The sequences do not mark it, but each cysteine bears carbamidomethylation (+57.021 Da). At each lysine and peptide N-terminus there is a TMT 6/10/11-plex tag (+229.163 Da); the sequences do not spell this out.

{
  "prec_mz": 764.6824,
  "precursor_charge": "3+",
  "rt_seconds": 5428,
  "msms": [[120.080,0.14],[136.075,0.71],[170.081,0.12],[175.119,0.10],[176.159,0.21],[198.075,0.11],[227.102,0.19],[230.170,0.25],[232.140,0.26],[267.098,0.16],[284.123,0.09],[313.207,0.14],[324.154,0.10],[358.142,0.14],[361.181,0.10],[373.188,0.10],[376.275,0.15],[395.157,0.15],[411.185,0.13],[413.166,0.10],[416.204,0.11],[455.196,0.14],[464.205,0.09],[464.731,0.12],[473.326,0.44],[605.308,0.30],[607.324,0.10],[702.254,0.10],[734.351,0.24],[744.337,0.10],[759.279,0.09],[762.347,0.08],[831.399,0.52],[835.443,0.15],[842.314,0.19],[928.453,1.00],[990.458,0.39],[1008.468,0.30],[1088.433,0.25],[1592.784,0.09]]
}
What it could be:
* T[Phospho]MCGTLDYLPPEMIEGR 99%
PTMs: phosphorylation on T1 | Chemical formula: C92[13C]4H156N22[15N]O33PS3 | Monoisotopic mass: 2291.0240 Da | Precursor mass error: +0.6 ppm | Share of listed intensity explained: 67% | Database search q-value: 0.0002
Ions assigned: 928.453: y8+, 136.075: Imm-Y, 831.399: y7+, 990.458: b7-H3PO4+, 605.308: y5+, 232.140: y2+, 1088.433: b7+, 230.170: intact tag, 734.351: y6+, 842.314: b5-H2O+, 227.102: PE internal, 455.196: PPEM internal, 358.142: PEM internal, 411.185: b1+, 464.731: y8++, 416.204: y7++, 175.119: y1+, 324.154: PPE internal, 361.181: y3+, 702.254: b3+, 759.279: b4+, 762.347: b5-H3PO4+

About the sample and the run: The sample was taken from Homo sapiens. Sample conditions: material: biliary tract cancer cells; strain: KKU-213; time: 30 min; extract: Fe(III)-IMAC phosphopeptide enrichment. Proteins were proteolysed with trypsin. Source instrument: Q Exactive.